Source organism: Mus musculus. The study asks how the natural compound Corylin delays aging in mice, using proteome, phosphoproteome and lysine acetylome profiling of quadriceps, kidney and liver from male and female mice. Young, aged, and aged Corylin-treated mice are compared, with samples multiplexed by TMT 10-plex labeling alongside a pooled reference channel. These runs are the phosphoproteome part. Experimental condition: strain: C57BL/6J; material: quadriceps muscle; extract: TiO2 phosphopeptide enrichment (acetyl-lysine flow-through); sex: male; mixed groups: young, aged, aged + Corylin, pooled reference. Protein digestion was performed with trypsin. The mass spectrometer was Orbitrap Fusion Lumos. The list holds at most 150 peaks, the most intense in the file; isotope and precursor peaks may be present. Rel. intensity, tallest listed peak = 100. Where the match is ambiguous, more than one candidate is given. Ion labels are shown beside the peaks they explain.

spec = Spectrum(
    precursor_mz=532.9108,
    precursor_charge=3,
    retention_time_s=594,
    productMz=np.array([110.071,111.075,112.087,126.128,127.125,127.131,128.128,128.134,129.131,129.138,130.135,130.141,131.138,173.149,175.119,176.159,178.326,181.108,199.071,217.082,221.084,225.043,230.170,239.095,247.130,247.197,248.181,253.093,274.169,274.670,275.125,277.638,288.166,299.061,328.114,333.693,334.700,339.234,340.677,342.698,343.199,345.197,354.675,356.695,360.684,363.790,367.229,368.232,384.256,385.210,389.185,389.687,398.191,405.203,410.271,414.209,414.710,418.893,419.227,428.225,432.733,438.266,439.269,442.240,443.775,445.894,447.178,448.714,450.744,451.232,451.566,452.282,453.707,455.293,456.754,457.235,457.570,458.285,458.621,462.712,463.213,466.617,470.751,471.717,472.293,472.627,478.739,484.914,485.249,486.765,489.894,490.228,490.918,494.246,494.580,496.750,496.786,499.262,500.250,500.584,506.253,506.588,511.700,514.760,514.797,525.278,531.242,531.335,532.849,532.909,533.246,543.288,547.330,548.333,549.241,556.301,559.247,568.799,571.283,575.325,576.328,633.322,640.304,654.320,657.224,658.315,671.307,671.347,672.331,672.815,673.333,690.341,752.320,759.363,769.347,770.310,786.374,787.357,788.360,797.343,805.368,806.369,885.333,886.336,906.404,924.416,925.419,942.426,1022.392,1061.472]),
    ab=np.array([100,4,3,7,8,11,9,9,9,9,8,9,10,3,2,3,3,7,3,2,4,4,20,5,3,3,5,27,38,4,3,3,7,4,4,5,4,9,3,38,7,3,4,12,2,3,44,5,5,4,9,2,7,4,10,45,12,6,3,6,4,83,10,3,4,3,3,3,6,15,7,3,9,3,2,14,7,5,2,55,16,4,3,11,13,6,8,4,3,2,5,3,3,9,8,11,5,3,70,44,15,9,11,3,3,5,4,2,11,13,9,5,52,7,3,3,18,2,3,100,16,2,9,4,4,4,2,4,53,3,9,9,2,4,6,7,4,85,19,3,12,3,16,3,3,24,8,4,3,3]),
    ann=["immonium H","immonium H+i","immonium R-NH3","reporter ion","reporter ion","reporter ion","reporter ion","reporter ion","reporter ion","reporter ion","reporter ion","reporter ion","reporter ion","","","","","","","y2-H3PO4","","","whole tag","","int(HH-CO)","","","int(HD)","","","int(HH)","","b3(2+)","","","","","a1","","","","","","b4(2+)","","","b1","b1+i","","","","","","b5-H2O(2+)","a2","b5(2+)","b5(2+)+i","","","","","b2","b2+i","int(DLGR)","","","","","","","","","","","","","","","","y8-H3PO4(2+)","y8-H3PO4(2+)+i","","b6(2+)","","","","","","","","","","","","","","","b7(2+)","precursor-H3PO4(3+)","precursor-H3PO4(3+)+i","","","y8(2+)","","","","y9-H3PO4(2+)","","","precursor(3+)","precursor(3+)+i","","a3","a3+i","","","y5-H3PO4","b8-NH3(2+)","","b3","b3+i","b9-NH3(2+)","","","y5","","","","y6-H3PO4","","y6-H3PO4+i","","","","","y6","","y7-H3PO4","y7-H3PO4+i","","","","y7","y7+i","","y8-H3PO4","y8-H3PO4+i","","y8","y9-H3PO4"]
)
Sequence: [+229.1629]-HAHHDLGRES[+79.9663]E
Match probability: 0.99
Formula: C60[13C]4H99N21[15N]O24P
Theoretical neutral mass: 1595.7045 Da
Share of listed intensity explained: 69%
Bond coverage: 7 of 10
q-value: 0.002
Source protein: Histidine rich calcium binding protein (Hrc, G5E8J6)
Position in protein: 412-422
Specificity: one end was not made by the enzyme
Stretches of unproven order: R8-E11